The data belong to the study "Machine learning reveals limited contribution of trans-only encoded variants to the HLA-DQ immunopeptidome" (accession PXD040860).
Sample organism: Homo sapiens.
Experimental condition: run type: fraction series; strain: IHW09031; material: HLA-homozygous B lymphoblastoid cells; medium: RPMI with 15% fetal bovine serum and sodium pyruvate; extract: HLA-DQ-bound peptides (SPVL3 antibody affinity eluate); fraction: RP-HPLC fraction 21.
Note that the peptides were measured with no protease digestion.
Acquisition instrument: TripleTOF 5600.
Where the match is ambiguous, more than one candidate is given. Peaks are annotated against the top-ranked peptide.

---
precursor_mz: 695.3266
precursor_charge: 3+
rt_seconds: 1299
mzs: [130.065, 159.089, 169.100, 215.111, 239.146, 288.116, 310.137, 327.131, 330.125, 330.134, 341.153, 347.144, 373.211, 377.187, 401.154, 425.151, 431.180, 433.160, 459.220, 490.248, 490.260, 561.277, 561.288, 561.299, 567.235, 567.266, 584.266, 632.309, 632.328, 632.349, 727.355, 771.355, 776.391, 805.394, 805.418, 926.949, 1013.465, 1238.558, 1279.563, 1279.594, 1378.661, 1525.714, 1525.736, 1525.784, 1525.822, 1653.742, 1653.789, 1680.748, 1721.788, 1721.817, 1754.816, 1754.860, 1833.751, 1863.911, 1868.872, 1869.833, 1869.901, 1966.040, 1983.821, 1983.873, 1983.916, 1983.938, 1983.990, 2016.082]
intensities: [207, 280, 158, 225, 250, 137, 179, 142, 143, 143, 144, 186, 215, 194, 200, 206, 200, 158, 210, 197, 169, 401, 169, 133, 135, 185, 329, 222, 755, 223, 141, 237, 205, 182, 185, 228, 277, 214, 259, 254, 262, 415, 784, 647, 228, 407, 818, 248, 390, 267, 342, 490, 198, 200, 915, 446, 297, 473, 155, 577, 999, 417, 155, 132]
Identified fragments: {"b2": 215.111, "b3": 330.134, "internal TQF": 377.187, "b4": 431.180, "y4": 490.248, "y5": 561.277, "y6": 632.309, "b7": 805.394, "y16-NH3^2": 926.949, "y11": 1279.594, "y12": 1378.661, "y13": 1525.714, "y14": 1653.789, "y15": 1754.816, "y16": 1869.833}
ID: VDDTQFVRFDNDAASPRM
Conf.: 0.99
Other contenders: n/a
PTMs: none; Formula: C88H134N26O31S; Calculated mass: 2082.9429 Da; Precursor error: +7.2 ppm; Protein: HLA class I histocompatibility antigen, alpha chain E (HLA-E, P13747); Taxon: Homo sapiens; Precursor neutral mass: 2082.958 Da